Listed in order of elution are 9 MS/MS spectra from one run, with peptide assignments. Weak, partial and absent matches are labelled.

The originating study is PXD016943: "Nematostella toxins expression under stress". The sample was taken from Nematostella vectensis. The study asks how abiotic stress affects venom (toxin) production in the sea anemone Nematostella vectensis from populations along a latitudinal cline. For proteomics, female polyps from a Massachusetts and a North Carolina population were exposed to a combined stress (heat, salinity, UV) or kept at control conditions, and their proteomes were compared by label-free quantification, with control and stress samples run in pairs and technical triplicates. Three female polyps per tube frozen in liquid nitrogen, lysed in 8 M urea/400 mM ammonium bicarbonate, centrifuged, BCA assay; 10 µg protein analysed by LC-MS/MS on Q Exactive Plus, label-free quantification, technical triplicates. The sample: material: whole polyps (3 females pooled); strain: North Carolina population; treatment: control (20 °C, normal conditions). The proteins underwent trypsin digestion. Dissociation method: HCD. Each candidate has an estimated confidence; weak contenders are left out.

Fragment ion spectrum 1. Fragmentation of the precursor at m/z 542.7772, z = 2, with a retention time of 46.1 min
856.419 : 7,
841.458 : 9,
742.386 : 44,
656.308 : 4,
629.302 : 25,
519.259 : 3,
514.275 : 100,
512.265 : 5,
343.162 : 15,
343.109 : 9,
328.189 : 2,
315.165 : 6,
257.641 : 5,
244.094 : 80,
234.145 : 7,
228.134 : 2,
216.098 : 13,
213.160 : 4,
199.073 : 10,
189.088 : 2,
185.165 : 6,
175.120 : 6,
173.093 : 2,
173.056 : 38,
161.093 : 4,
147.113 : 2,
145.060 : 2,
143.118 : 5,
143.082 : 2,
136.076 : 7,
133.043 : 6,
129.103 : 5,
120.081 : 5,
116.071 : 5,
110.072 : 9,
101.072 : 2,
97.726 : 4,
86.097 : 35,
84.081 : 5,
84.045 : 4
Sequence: DGAVLDPNAGR
Confidence: near certain, 99%
Other possibilities: n/a
Precursor error: +8.3 ppm
Bond coverage: 6 of 10
From protein: Uncharacterized protein (NEMVEDRAFT_v1g236748, A7RYG0)
Taxon: Nematostella vectensis
Order taken from the database: D1-G2, P7-G10
Identified fragments: imm L/I at 86.097 | a2 at 145.060 | b2 at 173.056 | y1 at 175.120 | internal VL-CO at 185.165 | internal VL at 213.160 | a3 at 216.098 | internal GAV at 228.134 | b3 at 244.094 | y5++ at 257.641 | a4 at 315.165 | internal VLD at 328.189 | b4 at 343.162 | y5 at 514.275 | y6 at 629.302 | y7 at 742.386 | y8 at 841.458

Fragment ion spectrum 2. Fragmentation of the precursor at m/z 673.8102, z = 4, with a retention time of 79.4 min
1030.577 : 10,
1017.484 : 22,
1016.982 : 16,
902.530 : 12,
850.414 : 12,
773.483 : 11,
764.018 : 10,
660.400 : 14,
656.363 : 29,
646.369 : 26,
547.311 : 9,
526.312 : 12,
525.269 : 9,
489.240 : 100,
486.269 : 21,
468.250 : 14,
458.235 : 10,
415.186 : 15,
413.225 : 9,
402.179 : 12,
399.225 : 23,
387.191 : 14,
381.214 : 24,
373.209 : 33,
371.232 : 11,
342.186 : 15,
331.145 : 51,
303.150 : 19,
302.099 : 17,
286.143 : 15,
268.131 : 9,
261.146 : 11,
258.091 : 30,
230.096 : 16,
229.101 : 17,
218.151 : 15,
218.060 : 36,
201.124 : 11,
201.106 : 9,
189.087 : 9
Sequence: C[Carbamidomethyl]GIAPC[Carbamidomethyl]PEYEKLNGDHPVC[Carbamidomethyl]FEAK isolated at M+1
Confidence: very likely, 85%
Other possibilities: C[Carbamidomethyl]GIAPC[Carbamidomethyl]PEYEKLN[Deamidated]GDHPVC[Carbamidomethyl]FEAK (long shot, 5%)
Bond coverage: 6 of 22
From protein: Uncharacterized protein (NEMVEDRAFT_v1g208719, A7S971)
Taxon: Nematostella vectensis
Order taken from the database: C1-G2, P5-C6, P7-H16, P17-E21, A22-K23
Identified fragments for the first candidate: y2-NH3 at 201.124 | b2 at 218.060 | y2 at 218.151 | a3 at 303.150 | b3 at 331.145 | internal EKL at 371.232 | b4 at 402.179 | y19+++ at 764.018 | y7 at 850.414 | y17++ at 1016.982 | y17++ M+1 at 1017.484

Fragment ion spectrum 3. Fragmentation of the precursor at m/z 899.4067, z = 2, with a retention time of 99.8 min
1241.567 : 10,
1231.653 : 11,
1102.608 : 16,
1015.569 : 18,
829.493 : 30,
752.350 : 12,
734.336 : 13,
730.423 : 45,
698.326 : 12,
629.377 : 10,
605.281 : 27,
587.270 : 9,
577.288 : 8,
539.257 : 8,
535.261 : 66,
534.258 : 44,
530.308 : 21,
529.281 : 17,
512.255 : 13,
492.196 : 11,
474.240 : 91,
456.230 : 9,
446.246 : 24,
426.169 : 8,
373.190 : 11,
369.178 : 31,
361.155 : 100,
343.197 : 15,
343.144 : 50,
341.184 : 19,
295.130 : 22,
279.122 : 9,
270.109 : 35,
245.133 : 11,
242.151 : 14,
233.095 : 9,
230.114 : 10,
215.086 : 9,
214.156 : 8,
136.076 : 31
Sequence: YDDGDESWVTVNQLR isolated at M+1
Confidence: very likely, 90%
Other possibilities: n/a
Bond coverage: 7 of 14
Order taken from the database: Y1-D5, N12-R15
Identified fragments: imm Y at 136.076 | y4 at 530.308 | y5 at 629.377 | y6 at 730.423 | y7 at 829.493 | y8 at 1015.569 | y9 at 1102.608 | y10 at 1231.653

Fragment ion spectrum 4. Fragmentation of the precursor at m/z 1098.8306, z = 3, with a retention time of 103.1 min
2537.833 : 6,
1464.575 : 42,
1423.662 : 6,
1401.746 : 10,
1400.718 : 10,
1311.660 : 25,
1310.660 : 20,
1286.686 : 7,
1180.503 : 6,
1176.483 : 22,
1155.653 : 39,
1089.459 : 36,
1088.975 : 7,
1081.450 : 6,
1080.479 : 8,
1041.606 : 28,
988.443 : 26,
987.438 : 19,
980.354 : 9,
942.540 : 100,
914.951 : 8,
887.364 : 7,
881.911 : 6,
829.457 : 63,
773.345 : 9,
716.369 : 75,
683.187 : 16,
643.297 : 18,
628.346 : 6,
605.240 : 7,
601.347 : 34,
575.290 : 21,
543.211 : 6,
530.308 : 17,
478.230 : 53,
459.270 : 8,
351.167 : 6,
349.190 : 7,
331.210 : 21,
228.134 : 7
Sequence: AVEDTEGAC[Carbamidomethyl]KGAC[Carbamidomethyl]DPDSENMNVLIDAAQGVR isolated at M+2
Confidence: very likely, 90%
Other possibilities: n/a
Bond coverage: 13 of 30
From protein: Talin (NEMVEDRAFT_v1g159935, A7RL15)
Taxon: Nematostella vectensis
Order taken from the database: A1-A8, C9-D14, P15-E18, G29-R31
Identified fragments: y3 at 331.210 | y4 at 459.270 | y5 at 530.308 | internal PDSEN at 543.211 | y6 at 601.347 | y7 at 716.369 | b8 at 773.345 | y8 at 829.457 | y17++ at 914.951 | y9 at 942.540 | y10 at 1041.606 | y11 at 1155.653 | y12 at 1286.686 | y13 at 1400.718 | b14 at 1464.575

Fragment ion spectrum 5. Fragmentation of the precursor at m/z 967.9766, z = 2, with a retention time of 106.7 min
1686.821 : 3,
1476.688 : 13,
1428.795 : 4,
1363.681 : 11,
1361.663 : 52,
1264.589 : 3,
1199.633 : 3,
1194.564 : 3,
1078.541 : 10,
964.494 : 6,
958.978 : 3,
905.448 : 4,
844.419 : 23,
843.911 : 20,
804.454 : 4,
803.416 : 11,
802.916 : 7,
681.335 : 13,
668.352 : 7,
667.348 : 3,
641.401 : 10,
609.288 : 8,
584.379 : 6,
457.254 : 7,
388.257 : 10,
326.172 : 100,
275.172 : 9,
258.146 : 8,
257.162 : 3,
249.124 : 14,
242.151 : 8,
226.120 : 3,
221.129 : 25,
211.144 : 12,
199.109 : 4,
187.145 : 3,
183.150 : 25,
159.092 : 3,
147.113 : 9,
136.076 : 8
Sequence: TFPLDPADNC[Carbamidomethyl]YGPVLQK
Confidence: near certain, 99%
Other possibilities: n/a
Precursor error: +7.4 ppm
Bond coverage: 10 of 16
From protein: VWFA domain-containing protein (NEMVEDRAFT_v1g242423, A7S2L7)
Taxon: Nematostella vectensis
Order taken from the database: T1-F2, P3-L4, P6-D8, C10-Y11, P13-V14
Identified fragments: imm Y at 136.076 | y1 at 147.113 | internal PL-CO at 183.150 | internal PL at 211.144 | a2 at 221.129 | internal LQ at 242.151 | b2 at 249.124 | y2-H2O at 257.162 | y2-NH3 at 258.146 | y2 at 275.172 | internal PLD at 326.172 | y3 at 388.257 | y5 at 584.379 | internal PLDPAD at 609.288 | y6 at 641.401 | y12++ at 681.335 | y15++ at 843.911 | y15++ M+1 at 844.419 | p-H2O++ at 958.978 | y8 at 964.494 | y9 at 1078.541 | y12 at 1361.663 | y13 at 1476.688 | y15 at 1686.821

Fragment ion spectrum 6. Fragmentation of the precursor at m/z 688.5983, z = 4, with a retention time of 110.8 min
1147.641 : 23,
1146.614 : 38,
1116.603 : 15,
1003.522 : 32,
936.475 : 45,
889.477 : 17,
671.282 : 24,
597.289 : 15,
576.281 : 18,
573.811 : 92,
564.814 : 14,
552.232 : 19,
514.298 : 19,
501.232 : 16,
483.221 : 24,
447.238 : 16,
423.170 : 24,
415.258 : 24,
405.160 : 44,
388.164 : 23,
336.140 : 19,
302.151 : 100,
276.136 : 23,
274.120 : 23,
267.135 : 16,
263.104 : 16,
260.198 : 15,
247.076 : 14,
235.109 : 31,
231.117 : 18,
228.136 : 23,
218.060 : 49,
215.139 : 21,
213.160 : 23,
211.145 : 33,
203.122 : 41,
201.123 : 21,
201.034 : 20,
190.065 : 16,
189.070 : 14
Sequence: GC[Carbamidomethyl]FQEALKEGDGQLTLNSLIEHYK isolated at M+1
Confidence: very likely, 90%
Other possibilities: n/a
Bond coverage: 6 of 23
From protein: JmjC domain-containing protein (NEMVEDRAFT_v1g244906, A7SFI3)
Taxon: Nematostella vectensis
Order taken from the database: G1-C2, F3-T15, S18-I20, H22-K24
Identified fragments: a2 at 190.065 | b2 at 218.060 | y3 at 447.238 | y4 at 576.281 | y7 at 889.477 | y8 at 1003.522 | y9 at 1116.603

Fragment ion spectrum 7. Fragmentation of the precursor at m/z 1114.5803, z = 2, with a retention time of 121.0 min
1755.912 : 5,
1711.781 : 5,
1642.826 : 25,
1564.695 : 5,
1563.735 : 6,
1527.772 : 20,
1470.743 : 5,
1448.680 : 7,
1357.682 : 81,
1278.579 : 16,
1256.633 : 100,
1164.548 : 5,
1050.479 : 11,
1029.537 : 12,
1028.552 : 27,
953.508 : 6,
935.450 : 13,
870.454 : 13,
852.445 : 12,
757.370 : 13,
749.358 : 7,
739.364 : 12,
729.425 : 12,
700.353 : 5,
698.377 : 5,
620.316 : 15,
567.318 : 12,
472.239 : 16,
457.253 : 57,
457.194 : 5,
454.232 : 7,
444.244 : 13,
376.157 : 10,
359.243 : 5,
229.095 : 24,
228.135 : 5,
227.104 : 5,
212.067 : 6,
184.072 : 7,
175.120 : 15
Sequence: ATEGLLDGITPMPSDQELALR isolated at M+1
Confidence: near certain, 99%
Other possibilities: n/a
Bond coverage: 10 of 20
From protein: CCR4-NOT transcription complex subunit 1 (NEMVEDRAFT_v1g90783, A7RRG5)
Taxon: Nematostella vectensis
Order taken from the database: A1-L5, P11-M12, P13-D15, Q16-L18, A19-L20
Identified fragments: y1 at 175.120 | y3 at 359.243 | a5 at 444.244 | b5-H2O at 454.232 | b5 at 472.239 | b6-H2O at 567.318 | y11-NH3++ at 620.316 | b7 at 700.353 | y6 at 729.425 | b8-H2O at 739.364 | b8 at 757.370 | b9-H2O at 852.445 | b9 at 870.454 | b10-H2O at 953.508 | y9 at 1028.552 | y11 at 1256.633 | y12 at 1357.682 | y13 at 1470.743 | y14 at 1527.772 | y15 at 1642.826 | y16 at 1755.912

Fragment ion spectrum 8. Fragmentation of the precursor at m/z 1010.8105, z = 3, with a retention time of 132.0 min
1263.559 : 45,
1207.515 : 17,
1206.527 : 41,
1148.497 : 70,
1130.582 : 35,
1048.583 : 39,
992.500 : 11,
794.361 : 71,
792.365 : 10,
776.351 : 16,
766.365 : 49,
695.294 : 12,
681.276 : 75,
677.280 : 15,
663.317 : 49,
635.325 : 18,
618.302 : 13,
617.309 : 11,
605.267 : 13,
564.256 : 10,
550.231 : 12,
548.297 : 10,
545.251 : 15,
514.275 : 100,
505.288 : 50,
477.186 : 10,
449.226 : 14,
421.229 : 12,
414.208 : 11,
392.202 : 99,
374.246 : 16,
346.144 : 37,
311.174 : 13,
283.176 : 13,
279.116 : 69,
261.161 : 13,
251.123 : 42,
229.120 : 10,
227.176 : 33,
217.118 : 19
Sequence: MFILIPSN[Deamidated]C[Carbamidomethyl]FWDDKIPGSDYDPQNR isolated at M+1
Confidence: likely, 75%
Other possibilities: MFILIPSNC[Carbamidomethyl]FWDDKIPGSDYDPQNR isolated at M+2 (long shot, 15%)
From protein: Stimulator of interferon genes protein (v1g246111, A7SLZ2)
Taxon: Nematostella vectensis
Identified fragments for the first candidate: a2 at 251.123 | b2 at 279.116 | internal FIL at 374.246 | b3 at 392.202 | b4 at 505.288 | y4 at 514.275 | y6 at 792.365 | y10 at 1148.497 | y20++ at 1206.527

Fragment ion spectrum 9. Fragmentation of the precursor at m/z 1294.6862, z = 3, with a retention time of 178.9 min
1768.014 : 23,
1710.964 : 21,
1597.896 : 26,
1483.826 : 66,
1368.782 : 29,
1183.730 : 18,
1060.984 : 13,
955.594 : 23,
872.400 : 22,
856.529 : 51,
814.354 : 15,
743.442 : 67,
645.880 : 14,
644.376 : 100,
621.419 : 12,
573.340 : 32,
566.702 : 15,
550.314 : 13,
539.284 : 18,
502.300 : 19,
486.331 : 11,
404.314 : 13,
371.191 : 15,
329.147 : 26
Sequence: FDFTFGKDTAEGVAQELVSAGLIDGQDLVIVAANLQK isolated at M+2
Confidence: very likely, 90%
Other possibilities: n/a
Bond coverage: 9 of 36
From protein: non-specific serine/threonine protein kinase (NEMVEDRAFT_v1g130600, A7ST31)
Taxon: Nematostella vectensis
Order taken from the database: F1-E16, L17-I23, G25-L28, N34-K37
Identified fragments: internal AQE at 329.147 | internal QEL at 371.191 | y4 at 502.300 | y5 at 573.340 | y6 at 644.376 | y7 at 743.442 | y8 at 856.529 | b16++ at 872.400 | y9 at 955.594 | y13 at 1368.782 | y14 at 1483.826